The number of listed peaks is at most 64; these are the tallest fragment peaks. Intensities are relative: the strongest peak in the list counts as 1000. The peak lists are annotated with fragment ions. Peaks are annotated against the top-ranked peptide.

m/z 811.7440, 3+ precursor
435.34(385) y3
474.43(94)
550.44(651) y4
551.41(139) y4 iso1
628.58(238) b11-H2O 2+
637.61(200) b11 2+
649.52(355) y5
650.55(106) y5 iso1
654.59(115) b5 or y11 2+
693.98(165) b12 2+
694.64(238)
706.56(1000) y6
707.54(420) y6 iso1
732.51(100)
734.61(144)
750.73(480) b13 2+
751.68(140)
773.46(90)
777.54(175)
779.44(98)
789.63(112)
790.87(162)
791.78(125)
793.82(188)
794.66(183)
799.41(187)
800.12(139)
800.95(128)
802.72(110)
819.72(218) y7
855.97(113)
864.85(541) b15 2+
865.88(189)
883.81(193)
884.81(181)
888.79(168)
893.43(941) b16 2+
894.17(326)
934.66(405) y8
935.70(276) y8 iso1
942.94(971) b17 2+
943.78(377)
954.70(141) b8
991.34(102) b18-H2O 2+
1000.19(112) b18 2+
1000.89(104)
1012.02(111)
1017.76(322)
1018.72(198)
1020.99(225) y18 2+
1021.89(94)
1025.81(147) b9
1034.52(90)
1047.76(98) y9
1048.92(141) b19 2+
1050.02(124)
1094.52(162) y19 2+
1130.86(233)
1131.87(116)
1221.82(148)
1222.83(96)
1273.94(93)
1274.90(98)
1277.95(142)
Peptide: VFFPYTQAATM(ox)LLDLGVDPYR (99%)
PTMs: oxidation on M11
Molecular formula: C114H169N25O32S
Precursor mass error: +0.6 ppm
Explained intensity: 60%
Cleavages seen: 13 of 20
Organism: Selaginella moellendorffii
Residues whose order the peaks leave open: V1-F2, P4-A8, T10-M11, Y20-R21

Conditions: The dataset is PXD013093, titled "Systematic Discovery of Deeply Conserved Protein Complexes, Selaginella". Species of origin: Selaginella moellendorffii. The sample: run type: fraction series; material: green tissue; extract: native protein extract, size exclusion chromatography; fraction: SEC fraction 23. Enzyme used for proteolysis: trypsin. Spectrometer: Orbitrap Fusion Lumos. Fragment masses are of low resolution, good to about 0.5 m/z.